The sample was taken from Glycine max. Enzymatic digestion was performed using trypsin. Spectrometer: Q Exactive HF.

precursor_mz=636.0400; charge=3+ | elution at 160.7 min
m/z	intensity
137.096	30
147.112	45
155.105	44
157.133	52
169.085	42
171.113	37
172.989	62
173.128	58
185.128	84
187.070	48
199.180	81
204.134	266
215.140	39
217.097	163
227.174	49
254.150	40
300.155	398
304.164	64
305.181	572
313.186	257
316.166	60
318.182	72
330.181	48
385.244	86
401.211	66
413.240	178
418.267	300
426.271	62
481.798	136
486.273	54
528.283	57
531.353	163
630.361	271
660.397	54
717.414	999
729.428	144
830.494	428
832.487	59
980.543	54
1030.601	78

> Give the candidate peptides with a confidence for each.
LAQLGFVFSLIGEIITGK
Posterior probability: 99%

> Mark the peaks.
147.112 y(1), 204.134 y(2), 305.181 y(3), 418.267 y(4), 531.353 y(5), 660.397 y(6), 717.414 y(7), 830.494 y(8), 1030.601 y(10), 185.128 b(2), 313.186 b(3), 426.271 b(4), 630.361 b(6), 729.428 b(7), 157.133 a(2), 171.113 LG internal, 187.070 GE internal, 199.180 LI-CO internal, 215.140 IT internal, 227.174 LI internal, 300.155 IGE internal, 304.164 GFV internal, 318.182 LGF internal, 385.244 IITG internal, 413.240 LIGE internal

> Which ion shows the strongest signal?
Ion y(7) is the peak at m/z 717.414: the last 7 residues (GEIITGK), charge 1+.

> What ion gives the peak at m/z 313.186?
That's b(3) at m/z 313.186, in other words the first 3 residues (LAQ), charge 1+.